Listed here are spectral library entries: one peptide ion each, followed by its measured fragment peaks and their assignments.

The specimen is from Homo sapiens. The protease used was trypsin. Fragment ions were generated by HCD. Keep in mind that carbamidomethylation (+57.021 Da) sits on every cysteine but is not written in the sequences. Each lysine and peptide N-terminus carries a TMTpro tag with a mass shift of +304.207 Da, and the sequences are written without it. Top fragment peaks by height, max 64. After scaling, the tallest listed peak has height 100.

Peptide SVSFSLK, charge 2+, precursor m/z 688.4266
1220.724   100, 1215.708   97, 1219.720   84,
451.321   83 [y1], 392.247   80 [b1], 1214.711   75,
812.448   73 [b5], 1218.718   70, 651.437   59 [y3],
578.348   58 [b3], 885.537   56 [y5], 725.415   52 [b4],
491.316   51 [b2], 230.171   49, 564.405   38 [y2],
925.532   34 [b6], 305.216   33 [tag ion], 798.505   32 [y4],
697.421   30 [a4], 1071.636   28, 1213.718   25,
794.437   22 [b5-H2O], 1146.679   21, 984.611   21 [y6],
463.321   20 [a2], 907.521   20 [b6-H2O], 233.180   18,
707.406   15 [b4-H2O], 1197.695   13, 897.537   12 [a6],
784.454   12 [a5], 679.418   12 [parent-H2O^2], 473.305   11 [b2-H2O],
943.544   10, 364.253   10 [a1], 1203.715   10,
388.289   10, 1202.713   9, 560.334   9 [b3-H2O],
1201.702   8, 232.178   8, 550.354   8 [a3],
1143.666   8, 1196.691   7, 1200.698   7,
374.238   6, 991.562   5, 730.416   5,
989.555   5, 1185.696   5, 135.638   4,
867.526   4 [y5-H2O], 728.409   4, 1128.667   4,
110.071   4, 724.403   4, 942.560   4,
173.150   4, 914.510   4, 911.496   4,
490.299   4, 983.536   4, 179.170   4,
633.428   4 [y3-H2O]
Probability correct: 99%

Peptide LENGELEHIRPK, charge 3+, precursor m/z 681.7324
942.530   100 [b6-H2O], 942.031   69, 548.376   58 [y2],
944.536   49, 110.071   45 [imm H], 1723.914   36,
1721.914   34, 419.259   24, 1733.947   24,
941.534   23, 305.215   21 [tag ion], 1729.934   20,
1731.941   20, 230.172   20, 702.375   18,
418.300   17 [b1], 813.952   17, 933.520   15,
451.322   15 [y1], 1090.577   15, 815.460   13,
233.181   13, 749.427   12, 175.119   12,
1497.851   12, 1719.921   11, 478.315   11,
661.457   11, 676.392   11, 936.526   11,
847.450   11 [b5], 1626.896   11, 1089.577   10 [b7],
1202.692   10, 1704.890   10, 1727.936   9,
477.814   9 [y5^2], 547.340   9 [b2], 1383.814   9,
870.494   9, 748.915   9, 687.449   8 [y3-NH3],
954.620   8 [y5], 390.305   8 [a1], 704.473   8 [y3],
908.015   8, 1201.684   8, 806.445   7,
1207.709   7, 232.178   7, 599.378   7 [y7^2 M+1],
906.511   7, 1336.695   7, 1197.750   6,
1651.871   6, 323.225   6, 1084.666   6,
598.876   6 [y7^2], 1496.844   6 [y10], 531.288   6,
743.441   6, 630.351   6, 1751.914   6,
650.874   6
Probability correct: 99%